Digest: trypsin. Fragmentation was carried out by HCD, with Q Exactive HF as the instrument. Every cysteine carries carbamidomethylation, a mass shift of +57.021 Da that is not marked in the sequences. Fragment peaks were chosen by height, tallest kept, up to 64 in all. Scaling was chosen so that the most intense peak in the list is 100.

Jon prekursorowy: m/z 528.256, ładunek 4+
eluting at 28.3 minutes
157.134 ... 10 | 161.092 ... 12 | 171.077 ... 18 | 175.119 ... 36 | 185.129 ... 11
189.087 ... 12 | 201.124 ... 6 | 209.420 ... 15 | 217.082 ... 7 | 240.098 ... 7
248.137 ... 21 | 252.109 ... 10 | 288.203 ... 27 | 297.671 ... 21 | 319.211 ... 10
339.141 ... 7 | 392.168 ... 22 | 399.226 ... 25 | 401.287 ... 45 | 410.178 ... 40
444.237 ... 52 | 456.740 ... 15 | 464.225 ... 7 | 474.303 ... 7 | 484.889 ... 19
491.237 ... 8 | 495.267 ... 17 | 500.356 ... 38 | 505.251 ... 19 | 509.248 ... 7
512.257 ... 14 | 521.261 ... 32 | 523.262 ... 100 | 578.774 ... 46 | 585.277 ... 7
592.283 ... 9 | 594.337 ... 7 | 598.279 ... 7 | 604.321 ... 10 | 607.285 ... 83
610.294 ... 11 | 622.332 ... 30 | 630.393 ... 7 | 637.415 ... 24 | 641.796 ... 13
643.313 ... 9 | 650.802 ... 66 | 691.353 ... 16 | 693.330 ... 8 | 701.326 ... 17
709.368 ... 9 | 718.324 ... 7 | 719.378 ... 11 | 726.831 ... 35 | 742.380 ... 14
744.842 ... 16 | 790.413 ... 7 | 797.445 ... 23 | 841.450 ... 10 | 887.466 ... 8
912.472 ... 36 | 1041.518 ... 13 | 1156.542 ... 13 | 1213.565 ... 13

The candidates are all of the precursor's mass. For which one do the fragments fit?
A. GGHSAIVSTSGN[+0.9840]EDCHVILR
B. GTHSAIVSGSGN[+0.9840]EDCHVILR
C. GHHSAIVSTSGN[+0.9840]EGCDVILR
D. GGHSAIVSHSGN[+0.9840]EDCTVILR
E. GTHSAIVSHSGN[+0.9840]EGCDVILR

A, which is GGHSAIVSTSGN[+0.9840]EDCHVILR.

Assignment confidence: almost certain, 99%
Annotated peaks: 157.134 = internal-AI-CO, 161.092 = internal-ST-CO, 171.077 = internal-ST-H2O, 175.119 = y1, 185.129 = internal-AI, 189.087 = internal-ST, 252.109 = b3, 288.203 = y2, 319.211 = y5++, 339.141 = b4, 392.168 = b5-H2O, 399.226 = y6++, 401.287 = y3, 410.178 = b5, 456.740 = y7++, 495.267 = a6, 500.356 = y4, 505.251 = b6-H2O, 512.257 = y8-H2O++, 521.261 = y8++, 523.262 = b6, 578.774 = y9++, 594.337 = a7, 598.279 = y10-H2O++, 604.321 = b7-H2O, 607.285 = y10++, 622.332 = b7, 637.415 = y5, 641.796 = y11-H2O++, 650.802 = y11++, 691.353 = b8-H2O, 701.326 = y12++, 709.368 = b8, 744.842 = y13++, 797.445 = y6, 912.472 = y7, 1041.518 = y8, 1156.542 = y9, 1213.565 = y10